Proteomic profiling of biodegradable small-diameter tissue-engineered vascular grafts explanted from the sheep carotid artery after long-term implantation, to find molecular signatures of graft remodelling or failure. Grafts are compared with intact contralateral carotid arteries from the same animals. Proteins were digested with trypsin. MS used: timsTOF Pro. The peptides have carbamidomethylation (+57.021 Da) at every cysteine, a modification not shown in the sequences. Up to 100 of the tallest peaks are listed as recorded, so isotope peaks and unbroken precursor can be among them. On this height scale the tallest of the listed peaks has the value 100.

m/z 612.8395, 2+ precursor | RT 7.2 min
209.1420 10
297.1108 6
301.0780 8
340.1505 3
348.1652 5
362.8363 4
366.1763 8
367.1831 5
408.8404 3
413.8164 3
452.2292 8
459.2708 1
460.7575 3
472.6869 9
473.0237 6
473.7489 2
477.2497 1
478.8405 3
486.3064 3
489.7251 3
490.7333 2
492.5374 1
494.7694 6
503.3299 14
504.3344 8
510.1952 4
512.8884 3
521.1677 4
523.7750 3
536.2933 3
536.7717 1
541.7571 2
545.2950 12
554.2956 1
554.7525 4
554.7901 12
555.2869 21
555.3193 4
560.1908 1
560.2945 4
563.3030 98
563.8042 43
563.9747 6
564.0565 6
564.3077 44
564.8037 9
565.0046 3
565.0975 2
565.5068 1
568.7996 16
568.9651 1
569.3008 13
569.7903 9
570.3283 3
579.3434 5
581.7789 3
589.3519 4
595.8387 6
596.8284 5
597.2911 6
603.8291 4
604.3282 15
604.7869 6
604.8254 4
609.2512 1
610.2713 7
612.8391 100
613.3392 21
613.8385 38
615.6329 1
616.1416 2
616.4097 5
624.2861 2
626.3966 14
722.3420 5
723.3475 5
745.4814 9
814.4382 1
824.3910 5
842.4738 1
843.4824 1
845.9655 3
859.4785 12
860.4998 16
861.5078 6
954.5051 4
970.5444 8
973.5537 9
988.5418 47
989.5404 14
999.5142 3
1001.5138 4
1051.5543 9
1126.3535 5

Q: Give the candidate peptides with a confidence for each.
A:
- VHENEITKVR	0.98

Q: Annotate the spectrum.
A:
503.3299: y(4)
616.4097: y(5)
988.5418: y(8)
494.7694: y(8)++
563.3030: y(9)++
366.1763: b(3)
609.2512: b(5)
722.3420: b(6)
486.3064: y(4)-NH3
842.4738: y(7)-NH3
970.5444: y(8)-H2O
554.2956: y(9)-H2O++
554.7901: y(9)-NH3++
348.1652: b(3)-H2O
209.1420: a(2)
603.8291: precursor-H2O++
604.3282: precursor-NH3++
612.8391: precursor++
510.1952: int. HENE
504.3344: y(4) 13C
563.8042: y(9)++ 13C
564.3077: y(9)++ 13C2
604.8254: precursor-NH3++ 13C
613.3392: precursor++ 13C
723.3475: b(6) 13C
843.4824: y(7)-NH3 13C
989.5404: y(8) 13C

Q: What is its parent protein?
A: Decorin (DCN, Q9TTE2), residues 158 to 167; the same sequence is also encoded elsewhere (other genes: 1).